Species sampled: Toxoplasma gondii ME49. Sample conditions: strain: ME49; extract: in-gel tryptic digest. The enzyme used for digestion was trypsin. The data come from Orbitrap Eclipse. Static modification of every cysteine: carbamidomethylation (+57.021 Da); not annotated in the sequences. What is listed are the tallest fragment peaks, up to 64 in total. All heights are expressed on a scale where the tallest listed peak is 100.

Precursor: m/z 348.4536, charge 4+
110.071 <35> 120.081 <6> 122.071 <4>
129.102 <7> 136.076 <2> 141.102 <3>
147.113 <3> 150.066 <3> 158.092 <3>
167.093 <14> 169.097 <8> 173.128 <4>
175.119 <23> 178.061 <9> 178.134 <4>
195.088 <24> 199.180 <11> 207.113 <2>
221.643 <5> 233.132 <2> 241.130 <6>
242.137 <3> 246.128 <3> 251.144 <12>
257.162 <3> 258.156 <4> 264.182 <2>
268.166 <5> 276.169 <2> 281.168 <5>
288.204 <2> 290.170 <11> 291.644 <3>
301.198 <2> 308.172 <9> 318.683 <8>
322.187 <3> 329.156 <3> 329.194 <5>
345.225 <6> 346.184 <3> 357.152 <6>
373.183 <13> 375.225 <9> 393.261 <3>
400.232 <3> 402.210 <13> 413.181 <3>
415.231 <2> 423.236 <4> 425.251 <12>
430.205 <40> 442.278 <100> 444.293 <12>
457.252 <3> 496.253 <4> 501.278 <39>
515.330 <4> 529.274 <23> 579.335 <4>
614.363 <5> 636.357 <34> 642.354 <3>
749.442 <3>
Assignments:
175.119 → y1 +R
345.225 → y3 +AV
442.278 → y4 +P
221.643 → y4^2
579.335 → y5 +H
290.170 → y5^2
636.357 → y6 +G
318.683 → y6^2
749.442 → y7 +I
375.225 → y7^2
258.156 → b2 +TR
373.183 → b3 +D
430.205 → b4 +G
529.274 → b5 +V
642.354 → b6 +L
158.092 → y1-NH3
257.162 → y2-NH3
425.251 → y4-NH3
241.130 → b2-NH3
413.181 → b4-NH3
402.210 → a4
501.278 → a5
614.363 → a6
141.102 → int. PA-CO
167.093 → int. GH-CO
169.097 → int. PA
195.088 → int. GH
268.166 → int. PAV
308.172 → int. IGH
329.156 → int. RDG
110.071 → immonium H
Ranking:
1) TRDGVLIGHPAVR: 99%
Calculated monoisotopic mass: 1389.7841 Da; Explained intensity: 77%; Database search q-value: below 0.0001; Protein match: Uncharacterized protein (TGME49_263320, A0A125YZ15); Residues: 192-204; Organism: Toxoplasma gondii; Residues the ladder does not order: T1-R2, A11-V12